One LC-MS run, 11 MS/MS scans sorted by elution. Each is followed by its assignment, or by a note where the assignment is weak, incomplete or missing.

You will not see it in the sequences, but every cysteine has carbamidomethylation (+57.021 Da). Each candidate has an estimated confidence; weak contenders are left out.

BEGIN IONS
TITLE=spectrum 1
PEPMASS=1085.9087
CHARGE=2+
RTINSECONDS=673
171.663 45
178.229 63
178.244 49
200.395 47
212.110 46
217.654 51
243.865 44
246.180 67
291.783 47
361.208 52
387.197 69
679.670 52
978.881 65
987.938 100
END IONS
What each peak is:
* 246.180 = y2
* 361.208 = y3
* 387.197 = b4
Top hit: SGKNSQEDS[Phospho]EDS[Phospho]EEKDVK
Probability: 0.25
Next best: SGKNS[Phospho]QEDSEDS[Phospho]EEKDVK 0.15; SGKNS[Phospho]QEDS[Phospho]EDSEEKDVK 0.10; anything else 0.50

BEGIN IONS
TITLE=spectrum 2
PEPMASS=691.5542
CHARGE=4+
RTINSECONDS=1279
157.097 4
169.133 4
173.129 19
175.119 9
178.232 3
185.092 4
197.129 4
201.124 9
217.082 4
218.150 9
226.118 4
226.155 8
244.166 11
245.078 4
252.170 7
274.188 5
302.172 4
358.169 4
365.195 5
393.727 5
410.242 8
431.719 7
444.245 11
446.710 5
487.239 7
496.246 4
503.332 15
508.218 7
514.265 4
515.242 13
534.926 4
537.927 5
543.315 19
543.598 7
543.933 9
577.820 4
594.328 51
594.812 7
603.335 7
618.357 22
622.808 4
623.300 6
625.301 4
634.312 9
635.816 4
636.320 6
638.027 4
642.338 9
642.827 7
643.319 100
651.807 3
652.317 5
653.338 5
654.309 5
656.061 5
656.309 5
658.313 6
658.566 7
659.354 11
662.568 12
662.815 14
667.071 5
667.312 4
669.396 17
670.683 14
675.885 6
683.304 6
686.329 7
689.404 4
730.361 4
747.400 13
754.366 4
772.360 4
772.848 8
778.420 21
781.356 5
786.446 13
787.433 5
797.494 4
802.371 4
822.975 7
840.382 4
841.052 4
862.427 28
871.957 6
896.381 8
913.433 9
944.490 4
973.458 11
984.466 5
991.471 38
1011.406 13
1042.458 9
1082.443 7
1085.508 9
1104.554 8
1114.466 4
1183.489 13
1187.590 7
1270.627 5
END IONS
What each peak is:
* 175.119 = y1
* 393.727 = y7 2+
* 515.242 = b13 2+
* 618.357 = y5
* 656.309 = y12-H3PO4 2+
* 689.404 = y6
* 730.361 = b8
* 786.446 = y7
* 840.382 = b10-H2O
* 896.381 = y16 2+
Top hit: GASRSSSPGAGGGHSTSTS[Phospho]TS[Phospho]PATTLQR
Probability: 0.10
Next best: GASRSSSPGAGGGHSTS[Phospho]TSTS[Phospho]PATTLQR 0.10; GASRSSSPGAGGGHSTST[Phospho]STS[Phospho]PATTLQR 0.10; GASRSSSPGAGGGHSTSTST[Phospho]S[Phospho]PATTLQR 0.05; anything else 0.65

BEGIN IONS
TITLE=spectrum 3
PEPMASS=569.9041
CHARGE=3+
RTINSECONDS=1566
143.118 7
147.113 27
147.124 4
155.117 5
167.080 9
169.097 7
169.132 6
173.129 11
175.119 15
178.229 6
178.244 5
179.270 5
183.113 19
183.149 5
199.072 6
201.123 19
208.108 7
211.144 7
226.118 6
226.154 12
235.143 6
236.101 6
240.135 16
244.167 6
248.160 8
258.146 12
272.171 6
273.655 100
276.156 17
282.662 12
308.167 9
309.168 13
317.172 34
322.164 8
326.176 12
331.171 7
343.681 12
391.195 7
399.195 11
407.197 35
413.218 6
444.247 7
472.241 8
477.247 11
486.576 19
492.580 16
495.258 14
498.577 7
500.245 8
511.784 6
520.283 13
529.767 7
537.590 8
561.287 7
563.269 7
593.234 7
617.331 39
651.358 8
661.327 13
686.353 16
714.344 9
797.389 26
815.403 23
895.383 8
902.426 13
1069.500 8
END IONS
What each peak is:
* 147.113 = y1
* 201.123 = a2
* 258.146 = y2-H2O
* 276.156 = y2
* 309.168 = y5 2+
* 343.681 = y6-H3PO4 2+
* 407.197 = y3
* 444.247 = b4
* 500.245 = y9-H3PO4 2+
* 520.283 = y4
* 593.234 = b5-H2O
* 617.331 = y5
* 686.353 = y6-H3PO4
* 815.403 = y7-H3PO4
* 902.426 = y8-H3PO4
Top hit: EVKSS[Phospho]PSES[Phospho]PLMEK
Probability: 0.90
Next best: EVKS[Phospho]SPSES[Phospho]PLMEK 0.05
Mods: phosphorylation on S5 and phosphorylation on S9; Elemental formula: C65H112N16O31P2S; Theoretical neutral mass: 1706.6875 Da; Precursor error: +1.7 ppm; Source protein: Sodium-dependent phosphate transporter 1 (Slc20a1, Q61609); Protein's organism: Mus musculus

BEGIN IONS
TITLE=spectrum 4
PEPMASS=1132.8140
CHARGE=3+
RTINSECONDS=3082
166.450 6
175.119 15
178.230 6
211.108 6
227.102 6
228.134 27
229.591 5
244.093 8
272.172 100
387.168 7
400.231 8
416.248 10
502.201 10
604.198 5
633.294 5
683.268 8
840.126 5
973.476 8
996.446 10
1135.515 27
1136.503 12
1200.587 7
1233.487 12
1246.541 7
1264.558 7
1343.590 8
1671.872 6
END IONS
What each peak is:
* 175.119 = y1
* 211.108 = b2-NH3
* 227.102 = internal-PE
* 228.134 = b2
* 244.093 = internal-NE
* 272.172 = y2
* 996.446 = y8
* 1246.541 = y10
Top hit: VQIPVSHPDPEPVS[Phospho]DNEDDSYDEEVHDPR
Probability: 0.30
Next best: VQIPVS[Phospho]HPDPEPVSDNEDDSYDEEVHDPR 0.25; anything else 0.45

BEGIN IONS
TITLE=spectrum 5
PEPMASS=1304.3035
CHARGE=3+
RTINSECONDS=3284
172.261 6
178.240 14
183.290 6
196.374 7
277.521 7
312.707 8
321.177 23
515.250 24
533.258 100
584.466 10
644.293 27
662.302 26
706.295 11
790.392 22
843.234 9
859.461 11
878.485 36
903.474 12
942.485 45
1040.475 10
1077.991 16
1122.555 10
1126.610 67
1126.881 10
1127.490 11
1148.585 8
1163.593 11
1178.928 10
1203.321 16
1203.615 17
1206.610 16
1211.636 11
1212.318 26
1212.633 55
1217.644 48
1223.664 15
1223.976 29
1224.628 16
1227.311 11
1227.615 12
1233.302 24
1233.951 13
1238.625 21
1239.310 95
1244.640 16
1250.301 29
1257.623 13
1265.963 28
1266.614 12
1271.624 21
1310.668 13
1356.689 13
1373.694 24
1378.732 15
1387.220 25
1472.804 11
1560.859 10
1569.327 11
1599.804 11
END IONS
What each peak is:
* 321.177 = y3
* 515.250 = y5-H2O
* 533.258 = y5
* 644.293 = y6-H2O
* 662.302 = y6
* 790.392 = y7
* 859.461 = b7
* 903.474 = y8
* 942.485 = b8-H3PO4
* 1040.475 = b8
* 1148.585 = y11
* 1163.593 = y21 2+
* 1203.615 = y22-NH3 2+
* 1223.664 = b11-H3PO4
* 1271.624 = p-H3PO4 3+
* 1356.689 = y13-NH3
* 1373.694 = y13
* 1387.220 = y26-H3PO4 2+
Top hit: M[Oxidation]NQLLSRT[Phospho]PALS[Phospho]PQRPLTTQQPQSGTLKEPDSSK
Probability: 0.50
Next best: M[Oxidation]NQLLSRT[Phospho]PALSPQRPLTT[Phospho]QQPQSGTLKEPDSSK 0.10; M[Oxidation]NQLLS[Phospho]RTPALS[Phospho]PQRPLTTQQPQSGTLKEPDSSK 0.10; M[Oxidation]NQLLSRT[Phospho]PALSPQRPLT[Phospho]TQQPQSGTLKEPDSSK 0.10; anything else 0.20
Source protein: Synapsin-2 (Syn2, Q64332); Protein's organism: Mus musculus

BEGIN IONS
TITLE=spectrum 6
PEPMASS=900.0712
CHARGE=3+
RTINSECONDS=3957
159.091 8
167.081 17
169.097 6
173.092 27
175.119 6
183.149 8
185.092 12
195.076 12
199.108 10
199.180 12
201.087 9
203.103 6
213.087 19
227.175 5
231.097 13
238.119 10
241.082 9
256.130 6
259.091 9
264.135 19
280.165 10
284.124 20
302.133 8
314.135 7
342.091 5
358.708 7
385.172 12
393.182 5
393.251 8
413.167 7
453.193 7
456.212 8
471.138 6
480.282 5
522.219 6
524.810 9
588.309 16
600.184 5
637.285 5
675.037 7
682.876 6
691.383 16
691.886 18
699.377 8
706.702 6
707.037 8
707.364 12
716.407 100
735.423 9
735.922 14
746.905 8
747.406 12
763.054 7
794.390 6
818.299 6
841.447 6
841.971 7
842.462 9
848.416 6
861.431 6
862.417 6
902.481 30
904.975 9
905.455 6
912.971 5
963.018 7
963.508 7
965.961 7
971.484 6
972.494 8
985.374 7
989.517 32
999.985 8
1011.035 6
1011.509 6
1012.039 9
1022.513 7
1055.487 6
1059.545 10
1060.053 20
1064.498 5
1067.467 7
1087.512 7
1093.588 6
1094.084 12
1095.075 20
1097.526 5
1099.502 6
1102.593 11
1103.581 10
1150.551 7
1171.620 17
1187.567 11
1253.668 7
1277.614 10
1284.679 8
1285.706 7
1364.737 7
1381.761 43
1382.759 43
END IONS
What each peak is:
* 159.091 = imm(W)
* 173.092 = b2
* 284.124 = b3-H2O
* 302.133 = b3
* 358.708 = y6 2+
* 385.172 = b4-H2O
* 456.212 = b5-H2O
* 691.383 = y12-H3PO4 2+
* 691.886 = y12-H3PO4 2+ iso1
* 699.377 = y6-NH3
* 716.407 = y6
* 902.481 = y7
* 972.494 = y8-NH3
* 989.517 = y8
* 1099.502 = y19-H3PO4 2+
* 1102.593 = y9
* 1171.620 = y10-H3PO4
* 1381.761 = y12-H3PO4
* 1382.759 = y12-H3PO4 iso1
Top hit: ATETAEEEDDQPLS[Phospho]LSWPTNTRK
Probability: 0.90
Mods: phosphorylation on S14; Elemental formula: C110H173N30O47P; Theoretical neutral mass: 2697.1807 Da; Precursor error: +4.1 ppm; Source protein: Sodium/potassium/calcium exchanger 2 (Slc24a2, Q8BUN9); Protein's organism: Mus musculus

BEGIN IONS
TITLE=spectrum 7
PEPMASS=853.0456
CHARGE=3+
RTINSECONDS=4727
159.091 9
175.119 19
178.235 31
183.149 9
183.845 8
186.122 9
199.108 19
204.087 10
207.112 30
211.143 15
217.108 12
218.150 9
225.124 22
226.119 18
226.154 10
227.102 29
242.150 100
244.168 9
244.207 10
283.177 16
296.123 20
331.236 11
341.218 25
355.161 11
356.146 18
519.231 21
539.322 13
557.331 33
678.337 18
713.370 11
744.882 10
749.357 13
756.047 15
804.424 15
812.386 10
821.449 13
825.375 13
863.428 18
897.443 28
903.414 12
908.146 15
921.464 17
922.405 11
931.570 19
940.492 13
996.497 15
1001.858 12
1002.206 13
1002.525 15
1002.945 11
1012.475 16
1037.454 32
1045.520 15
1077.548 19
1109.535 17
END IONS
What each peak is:
* 218.150 = y2
* 225.124 = b2-NH3
* 242.150 = b2
* 331.236 = y3
* 341.218 = b3
* 356.146 = internal-PEE
* 519.231 = y9 2+
* 539.322 = b5
* 557.331 = y5
* 1037.454 = y9
Top hit: LQVPTPEEMSNLT[Phospho]PESS[Phospho]PELAK
Probability: 0.40
Next best: LQVPTPEEMS[Phospho]NLTPESS[Phospho]PELAK 0.15; LQVPTPEEMSNLT[Phospho]PES[Phospho]SPELAK 0.10; LQVPT[Phospho]PEEMSNLTPESS[Phospho]PELAK 0.10; anything else 0.25

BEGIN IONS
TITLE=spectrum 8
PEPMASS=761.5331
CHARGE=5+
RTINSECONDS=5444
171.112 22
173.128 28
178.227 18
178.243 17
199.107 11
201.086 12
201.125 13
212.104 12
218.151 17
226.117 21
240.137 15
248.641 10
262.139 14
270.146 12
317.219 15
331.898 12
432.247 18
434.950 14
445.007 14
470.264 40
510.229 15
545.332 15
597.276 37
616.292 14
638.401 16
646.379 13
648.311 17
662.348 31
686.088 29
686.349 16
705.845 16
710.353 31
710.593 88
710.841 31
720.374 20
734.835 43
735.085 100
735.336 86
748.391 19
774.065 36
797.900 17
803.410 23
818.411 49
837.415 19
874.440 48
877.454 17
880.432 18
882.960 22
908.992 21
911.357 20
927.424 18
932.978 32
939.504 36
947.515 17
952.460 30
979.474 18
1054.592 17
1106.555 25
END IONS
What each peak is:
* 212.104 = b4 2+
* 470.264 = y9 2+
* 510.229 = b5
* 720.374 = b7
* 939.504 = y9
* 1106.555 = b11
Top hit: GHDLSPLASDILTNTS[Phospho]GS[Phospho]MDEGDDYLPPTTPAVEK
Probability: 0.10
Next best: GHDLSPLASDILT[Phospho]NTS[Phospho]GSMDEGDDYLPPTTPAVEK 0.05; GHDLSPLASDILT[Phospho]NTSGS[Phospho]MDEGDDYLPPTTPAVEK 0.05; GHDLSPLASDILTNT[Phospho]S[Phospho]GSMDEGDDYLPPTTPAVEK 0.05; anything else 0.75

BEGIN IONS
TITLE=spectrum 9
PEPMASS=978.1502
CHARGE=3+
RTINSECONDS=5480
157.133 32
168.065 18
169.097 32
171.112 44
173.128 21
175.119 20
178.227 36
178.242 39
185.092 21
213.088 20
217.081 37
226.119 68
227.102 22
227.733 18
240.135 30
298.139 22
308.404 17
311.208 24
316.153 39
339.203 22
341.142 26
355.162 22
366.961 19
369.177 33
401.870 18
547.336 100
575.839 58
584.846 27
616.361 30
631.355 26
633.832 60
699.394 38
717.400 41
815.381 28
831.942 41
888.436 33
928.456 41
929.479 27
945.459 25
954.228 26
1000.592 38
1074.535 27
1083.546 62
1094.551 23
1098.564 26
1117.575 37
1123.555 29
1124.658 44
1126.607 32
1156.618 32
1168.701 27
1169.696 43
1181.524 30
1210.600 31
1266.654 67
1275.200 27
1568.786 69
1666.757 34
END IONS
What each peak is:
* 171.112 = b2
* 175.119 = y1
* 226.119 = internal-PAG
* 240.135 = b3-H2O
* 339.203 = internal-PAGL
* 341.142 = internal-DPAG
* 369.177 = b4-H2O
* 547.336 = y4
* 584.846 = y11-H3PO4 2+
* 616.361 = y5-H3PO4
* 633.832 = y11 2+
* 717.400 = y6-H3PO4
* 815.381 = y6
* 928.456 = y7
* 945.459 = y16 2+
* 1000.592 = y9-H3PO4
* 1098.564 = y9
* 1156.618 = b11
* 1168.701 = y11-H3PO4
* 1266.654 = y11
* 1568.786 = b15-H3PO4
* 1666.757 = b15
Top hit: AVSEVSINRSLDS[Phospho]LDPAGLLTS[Phospho]PKFR
Probability: 0.30
Next best: AVS[Phospho]EVSINRSLDSLDPAGLLTS[Phospho]PKFR 0.30; AVSEVS[Phospho]INRSLDSLDPAGLLTS[Phospho]PKFR 0.20; AVSEVSINRS[Phospho]LDSLDPAGLLTS[Phospho]PKFR 0.10
Source protein: Disks large-associated protein 1 (Dlgap1, Q9D415); Protein's organism: Mus musculus

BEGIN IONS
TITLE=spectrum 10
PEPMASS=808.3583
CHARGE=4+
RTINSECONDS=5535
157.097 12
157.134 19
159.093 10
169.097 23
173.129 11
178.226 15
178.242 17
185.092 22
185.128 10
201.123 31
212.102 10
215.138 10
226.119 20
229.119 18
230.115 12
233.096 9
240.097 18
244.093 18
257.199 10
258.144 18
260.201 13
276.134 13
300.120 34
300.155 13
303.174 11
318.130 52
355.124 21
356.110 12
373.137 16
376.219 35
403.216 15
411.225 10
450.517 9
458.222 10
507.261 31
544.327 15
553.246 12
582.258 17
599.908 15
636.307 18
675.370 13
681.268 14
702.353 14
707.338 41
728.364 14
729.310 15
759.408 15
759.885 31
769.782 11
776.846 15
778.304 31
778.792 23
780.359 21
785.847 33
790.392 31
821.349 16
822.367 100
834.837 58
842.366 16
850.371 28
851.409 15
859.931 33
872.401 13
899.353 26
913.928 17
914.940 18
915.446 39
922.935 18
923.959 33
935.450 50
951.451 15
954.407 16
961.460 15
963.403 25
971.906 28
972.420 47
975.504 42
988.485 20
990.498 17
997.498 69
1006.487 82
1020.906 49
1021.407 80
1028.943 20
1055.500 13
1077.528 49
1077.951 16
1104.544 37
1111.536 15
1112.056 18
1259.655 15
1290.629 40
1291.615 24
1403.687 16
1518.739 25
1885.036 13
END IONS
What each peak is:
* 257.199 = b2
* 258.144 = y2-NH3
* 300.155 = internal-DLA
* 355.124 = internal-EQD-H2O
* 373.137 = internal-EQD
* 376.219 = y3
* 507.261 = y4
* 553.246 = b4
* 599.908 = b16 3+
* 636.307 = y5
* 707.338 = y6
* 729.310 = b14-H3PO4 2+
* 769.782 = b14-NH3 2+
* 778.304 = b14 2+
* 785.847 = b15-H3PO4 2+
* 822.367 = y7
* 834.837 = b15 2+
* 850.371 = b16-H3PO4 2+
* 899.353 = b16 2+
* 935.450 = y8
* 963.403 = b17 2+
* 971.906 = b18-H3PO4 2+
* 988.485 = y9-H2O
* 1006.487 = y9
* 1020.906 = b18 2+
* 1021.407 = b18 2+ iso1
* 1077.528 = y10
Top hit: KKS[Phospho]EPSS[Phospho]PDHGSSAIEQDLAALDAEMTQK
Probability: 0.40
Next best: KKSEPS[Phospho]S[Phospho]PDHGSSAIEQDLAALDAEMTQK 0.25; KKS[Phospho]EPS[Phospho]SPDHGSSAIEQDLAALDAEMTQK 0.10; KKSEPSS[Phospho]PDHGS[Phospho]SAIEQDLAALDAEMTQK 0.10; anything else 0.15
Apparently also in the isolation window: TTDIFQTVDLWEGKDMAAVQR/3 at m/z 808.74, with b3 318.130, y7 790.392, y9 975.504, y10 1104.544, y11 1290.629, y13 1518.739

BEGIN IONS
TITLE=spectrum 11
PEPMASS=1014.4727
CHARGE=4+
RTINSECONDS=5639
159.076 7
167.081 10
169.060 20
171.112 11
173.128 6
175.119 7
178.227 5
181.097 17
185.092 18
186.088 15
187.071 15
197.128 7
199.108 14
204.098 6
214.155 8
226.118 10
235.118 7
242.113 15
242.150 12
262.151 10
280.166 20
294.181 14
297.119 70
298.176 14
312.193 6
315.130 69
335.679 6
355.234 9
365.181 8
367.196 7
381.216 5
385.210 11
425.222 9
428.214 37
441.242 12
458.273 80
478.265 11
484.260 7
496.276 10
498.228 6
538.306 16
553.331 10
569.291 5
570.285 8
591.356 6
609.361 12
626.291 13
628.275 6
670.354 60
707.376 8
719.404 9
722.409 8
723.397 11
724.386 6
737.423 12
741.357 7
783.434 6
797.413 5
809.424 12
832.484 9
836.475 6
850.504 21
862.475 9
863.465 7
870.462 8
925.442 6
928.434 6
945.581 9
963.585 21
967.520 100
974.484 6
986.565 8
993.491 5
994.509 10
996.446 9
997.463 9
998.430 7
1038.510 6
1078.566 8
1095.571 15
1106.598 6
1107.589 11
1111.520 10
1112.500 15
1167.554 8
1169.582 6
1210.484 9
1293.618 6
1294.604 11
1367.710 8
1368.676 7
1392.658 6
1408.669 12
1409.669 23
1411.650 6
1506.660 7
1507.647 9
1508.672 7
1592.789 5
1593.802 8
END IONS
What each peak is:
* 175.119 = y1
* 214.155 = a2
* 242.150 = b2
* 262.151 = y2
* 280.166 = internal-PSL-H2O
* 294.181 = internal-LPT-H2O
* 298.176 = internal-PSL
* 312.193 = internal-LPT
* 335.679 = y6 2+
* 355.234 = b3
* 441.242 = y4-NH3
* 458.273 = y4
* 484.260 = y9 2+
* 496.276 = internal-PTPSL
* 498.228 = internal-PQGSQ
* 553.331 = b5
* 609.361 = internal-PTPSLI
* 626.291 = internal-PQGSQQ
* 670.354 = y6
* 719.404 = b7-H2O
* 737.423 = b7
* 783.434 = y7
* 832.484 = b8-H2O
* 850.504 = b8
* 870.462 = y8
* 925.442 = y17-H2O 2+
* 945.581 = b9-H2O
* 963.585 = b9
* 967.520 = y9
* 1078.566 = y10-NH3
* 1095.571 = y10
* 1367.710 = y13
* 1592.789 = y15
* 1593.802 = y15 iso1
Top hit: QILPTPSLIPTIEEEDS[Phospho]DEDCPQGSQQPSLPDPVSR
Probability: 0.45
Next best: QILPTPSLIPT[Phospho]IEEEDSDEDCPQGSQQPSLPDPVSR 0.40; QILPTPSLIPTIEEEDSDEDCPQGS[Phospho]QQPSLPDPVSR 0.05
Source protein: Family with sequence similarity 13, member C (Fam13c, Q8BLV7); Protein's organism: Mus musculus

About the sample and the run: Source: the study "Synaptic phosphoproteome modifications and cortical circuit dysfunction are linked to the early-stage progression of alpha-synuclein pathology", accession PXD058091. In terms of species, the sample is from Mus musculus. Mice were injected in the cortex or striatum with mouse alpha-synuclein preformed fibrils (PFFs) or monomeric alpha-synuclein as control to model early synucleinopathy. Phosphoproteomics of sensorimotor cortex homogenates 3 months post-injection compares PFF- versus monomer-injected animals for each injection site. Cortex homogenized in ammonium bicarbonate with inhibitors, acetone precipitated, reduced/alkylated (iodoethanol), barocycler trypsin digestion, C18 desalting, PolyMAC phosphopeptide enrichment; nanoLC C18 160-min gradient, Orbitrap Fusion Lumos DDA HCD. Experimental condition: strain: C57; material: sensorimotor cortex homogenate; treatment: monomeric alpha-synuclein (control); time: 3 months post-injection; extract: phosphopeptide enrichment (PolyMAC). Enzyme used for proteolysis: trypsin. Instrument: Orbitrap Fusion Lumos (fragmentation by HCD).